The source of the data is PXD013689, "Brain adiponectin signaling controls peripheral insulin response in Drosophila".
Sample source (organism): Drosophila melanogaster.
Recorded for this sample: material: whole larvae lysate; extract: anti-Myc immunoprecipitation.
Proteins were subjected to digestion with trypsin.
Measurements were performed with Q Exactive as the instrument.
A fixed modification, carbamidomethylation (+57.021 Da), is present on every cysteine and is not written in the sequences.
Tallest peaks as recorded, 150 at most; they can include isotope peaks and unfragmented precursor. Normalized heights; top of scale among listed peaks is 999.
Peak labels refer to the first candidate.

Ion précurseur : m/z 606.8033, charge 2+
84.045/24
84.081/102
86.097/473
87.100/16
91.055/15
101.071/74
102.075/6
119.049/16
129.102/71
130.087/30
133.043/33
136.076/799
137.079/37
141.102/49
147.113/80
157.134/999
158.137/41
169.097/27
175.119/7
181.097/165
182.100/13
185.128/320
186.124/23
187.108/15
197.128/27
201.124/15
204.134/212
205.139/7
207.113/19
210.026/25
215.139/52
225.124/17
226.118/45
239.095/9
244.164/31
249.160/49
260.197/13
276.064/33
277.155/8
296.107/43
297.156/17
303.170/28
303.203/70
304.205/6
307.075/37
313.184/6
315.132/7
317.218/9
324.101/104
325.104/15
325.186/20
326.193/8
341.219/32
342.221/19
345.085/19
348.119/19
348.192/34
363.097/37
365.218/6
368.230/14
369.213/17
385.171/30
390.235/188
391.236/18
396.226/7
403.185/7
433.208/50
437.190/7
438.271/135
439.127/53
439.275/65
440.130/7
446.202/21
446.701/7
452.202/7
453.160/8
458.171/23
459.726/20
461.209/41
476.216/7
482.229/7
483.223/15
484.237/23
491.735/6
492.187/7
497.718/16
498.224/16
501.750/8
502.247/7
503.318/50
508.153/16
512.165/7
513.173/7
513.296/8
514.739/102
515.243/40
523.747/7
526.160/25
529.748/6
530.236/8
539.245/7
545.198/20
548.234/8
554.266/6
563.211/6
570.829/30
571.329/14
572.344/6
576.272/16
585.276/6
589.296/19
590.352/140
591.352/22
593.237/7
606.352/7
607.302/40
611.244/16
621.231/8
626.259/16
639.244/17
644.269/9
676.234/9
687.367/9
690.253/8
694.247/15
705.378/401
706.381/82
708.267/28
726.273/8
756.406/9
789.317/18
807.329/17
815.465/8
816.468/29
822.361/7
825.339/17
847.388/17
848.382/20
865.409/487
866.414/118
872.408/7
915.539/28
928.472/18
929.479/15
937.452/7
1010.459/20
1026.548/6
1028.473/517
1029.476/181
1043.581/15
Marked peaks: 147.113 = y1; 204.134 = y2; 303.203 = y3; 390.235 = y4; 503.318 = y5; 590.352 = y6; 705.378 = y7; 865.409 = y8; 433.208 = y8 2+; 1028.473 = y9; 514.739 = y9 2+; 185.128 = b2; 348.192 = b3; 129.102 = y1-H2O; 130.087 = y1-NH3; 186.124 = y2-H2O; 187.108 = y2-NH3; 572.344 = y6-H2O; 687.367 = y7-H2O; 848.382 = y8-NH3; 1010.459 = y9-H2O; 157.134 = a2; 201.124 = int(SL); 249.160 = int(IY-CO); 276.064 = int(CD); 277.155 = int(IY); 296.107 = int(YC-CO); 324.101 = int(YC); 345.085 = int(CDS-H2O); 363.097 = int(CDS); 403.185 = int(DSLS); 439.127 = int(YCD); 526.160 = int(YCDS); 84.081 = K-NH3 immonium; 86.097 = L/I immonium; 133.043 = C(cam) immonium; 136.076 = Y immonium; 87.100 = L/I immonium isotope; 137.079 = Y immonium isotope; 158.137 = a2 isotope; 205.139 = y2 isotope; 304.205 = y3 isotope; 325.104 = int(YC) isotope; 391.236 = y4 isotope; 440.130 = int(YCD) isotope; 515.243 = y9 2+ isotope; 591.352 = y6 isotope; 706.381 = y7 isotope; 866.414 = y8 isotope; 1029.476 = y9 isotope
Candidate sequences:
1. AIYCDSLSVGK (99%)
Modified residues: only the fixed ones
Monoisotopic mass: 1211.5856 Da
Error: +5.3 ppm
Intensity explained: 76%
Bonds covered: 9 of 10
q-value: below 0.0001
Source protein: LP03183p (CG32633-RA, D9PTS0)
Precursor neutral mass: 1211.592 Da
Stretches of unproven order: A1-I2
Looks chimeric with: APQVYTIPPPK/2 at m/z 605.84, with 169.097 = b2; 244.164 = y2; 297.156 = b3; 341.219 = y3; 396.226 = b4; 438.271 = y4; 815.465 = y7